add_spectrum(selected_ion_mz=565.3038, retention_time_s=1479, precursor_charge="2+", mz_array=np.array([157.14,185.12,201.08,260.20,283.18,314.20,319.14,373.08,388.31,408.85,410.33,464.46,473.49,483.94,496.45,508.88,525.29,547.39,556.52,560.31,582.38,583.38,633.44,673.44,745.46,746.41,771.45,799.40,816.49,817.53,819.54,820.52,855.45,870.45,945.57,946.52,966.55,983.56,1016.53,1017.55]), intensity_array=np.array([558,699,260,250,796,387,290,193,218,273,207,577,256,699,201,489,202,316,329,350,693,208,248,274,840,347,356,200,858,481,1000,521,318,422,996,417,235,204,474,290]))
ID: LAEAYGHAGIK
ID confidence: 99%
Modified residues: none | Chemical formula: C51H80N14O15 | Precursor error: +0.3 ppm
Peak assignments: 260.20 y2 | 388.31 y4 | 525.29 y5 | 582.38 y6 | 745.46 y7 | 816.49 y8 | 408.85 y8 2+ | 945.57 y9 | 473.49 y9 2+ | 1016.53 y10 | 508.88 y10 2+ | 185.12 b2 | 314.20 b3 | 870.45 b9 | 983.56 b10 | 799.40 y8-NH3 | 966.55 b10-NH3 | 157.14 a2 | 556.52 precursor-H2O 2+ | 583.38 y6 iso1 | 746.41 y7 iso1 | 817.53 y8 iso1 | 946.52 y9 iso1 | 1017.55 y10 iso1

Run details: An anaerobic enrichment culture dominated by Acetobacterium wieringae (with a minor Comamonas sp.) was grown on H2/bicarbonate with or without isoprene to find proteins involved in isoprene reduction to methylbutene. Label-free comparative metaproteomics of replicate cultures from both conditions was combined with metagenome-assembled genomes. Experimental condition: organism: enrichment culture (Acetobacterium wieringae and Comamonas sp.); material: cells; medium: H2/bicarbonate minimal medium; treatment: no isoprene; time: 10 days. Protease for the digest: trypsin. Which instrument and fragmentation? Orbitrap Fusion Lumos and HCD. Fragment m/z values are accurate only to about 0.5.